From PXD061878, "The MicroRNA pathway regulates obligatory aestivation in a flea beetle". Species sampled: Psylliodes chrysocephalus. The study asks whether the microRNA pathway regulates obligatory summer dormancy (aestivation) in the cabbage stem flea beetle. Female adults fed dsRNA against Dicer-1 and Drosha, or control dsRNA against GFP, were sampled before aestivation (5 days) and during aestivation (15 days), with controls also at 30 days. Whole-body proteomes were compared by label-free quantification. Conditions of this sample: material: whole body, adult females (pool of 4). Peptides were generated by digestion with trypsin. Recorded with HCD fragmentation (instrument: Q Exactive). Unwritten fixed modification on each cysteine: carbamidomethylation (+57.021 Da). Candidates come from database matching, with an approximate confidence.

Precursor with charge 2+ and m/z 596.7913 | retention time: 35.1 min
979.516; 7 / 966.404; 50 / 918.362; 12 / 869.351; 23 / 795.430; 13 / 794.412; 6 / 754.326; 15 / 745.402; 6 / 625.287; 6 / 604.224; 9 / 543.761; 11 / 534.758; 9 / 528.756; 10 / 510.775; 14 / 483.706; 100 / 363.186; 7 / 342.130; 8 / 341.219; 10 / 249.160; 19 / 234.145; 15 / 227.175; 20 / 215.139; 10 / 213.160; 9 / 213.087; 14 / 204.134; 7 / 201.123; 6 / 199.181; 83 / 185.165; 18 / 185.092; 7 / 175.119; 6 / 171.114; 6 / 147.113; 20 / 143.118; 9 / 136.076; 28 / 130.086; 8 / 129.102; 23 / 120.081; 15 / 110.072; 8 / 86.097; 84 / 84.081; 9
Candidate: LIPDEFDESK - confident
Modified residues: none | Mass error: +1.8 ppm | Share of listed intensity explained: 70% | Bond coverage: 7 of 9 | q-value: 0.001 | Source protein: Glucose-6-phosphate 1-dehydrogenase (PSYICH_LOCUS4146, A0A9P0CN54) | Position in protein: 5-14 | Species: Psylliodes chrysocephalus
Explained peaks:
y1: 147.113
y2: 234.145
y3: 363.186
y5: 625.287
y6: 754.326
y7: 869.351
y8: 966.404
y8^2: 483.706
b2: 227.175
y1-18: 129.102
y1-17: 130.086
a2: 199.181
int(PD-28): 185.092
int(PD): 213.087
int(PDE): 342.130
int(PDEFD): 604.224
Imm-K-17: 84.081
Imm-L/I: 86.097
Imm-F: 120.081